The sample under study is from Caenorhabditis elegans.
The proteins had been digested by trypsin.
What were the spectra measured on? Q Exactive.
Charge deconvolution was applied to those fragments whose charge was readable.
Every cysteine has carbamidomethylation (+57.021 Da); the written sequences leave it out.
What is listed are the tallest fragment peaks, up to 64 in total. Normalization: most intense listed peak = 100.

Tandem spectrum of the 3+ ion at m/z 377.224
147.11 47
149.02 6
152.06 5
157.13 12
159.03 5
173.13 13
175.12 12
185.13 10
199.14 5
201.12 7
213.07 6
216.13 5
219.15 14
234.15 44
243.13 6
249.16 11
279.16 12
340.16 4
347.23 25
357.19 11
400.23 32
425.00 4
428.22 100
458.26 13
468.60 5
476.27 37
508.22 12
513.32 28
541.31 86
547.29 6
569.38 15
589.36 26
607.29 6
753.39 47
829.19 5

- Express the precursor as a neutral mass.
  1128.650 Da, the result of (m/z minus 1.00728) times 3.

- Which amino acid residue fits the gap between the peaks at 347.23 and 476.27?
  Here the gap is 129.04, a match for glutamate (E) with its residue mass of 129.04.

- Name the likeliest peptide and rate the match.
  REAALLELSK
ID confidence: 99%
Not ruled out: nothing close

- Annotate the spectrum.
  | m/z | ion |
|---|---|
| 147.11 | y1 |
| 157.13 | int. AL-CO |
| 173.13 | int. LS-CO |
| 185.13 | int. AL |
| 201.12 | int. LS |
| 216.13 | y2-H2O |
| 234.15 | y2 |
| 243.13 | int. LE |
| 340.16 | b3-NH3 |
| 347.23 | y3 |
| 357.19 | b3 |
| 400.23 | a4 |
| 428.22 | b4 |
| 458.26 | y4-H2O |
| 476.27 | y4 |
| 513.32 | a5 |
| 541.31 | b5 |
| 589.36 | y5 |

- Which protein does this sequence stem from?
  CCR4-NOT transcription complex subunit 9 (ntl-9, Q18224), residues 43 to 52.

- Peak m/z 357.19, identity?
  The signal at m/z 357.19 corresponds to b3, namely the first 3 residues (REA), charge 1+.

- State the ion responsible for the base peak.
  m/z 428.22 is b4: the first 4 residues (REAA), charge 1+.

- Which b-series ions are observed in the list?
  b3, b4 and b5.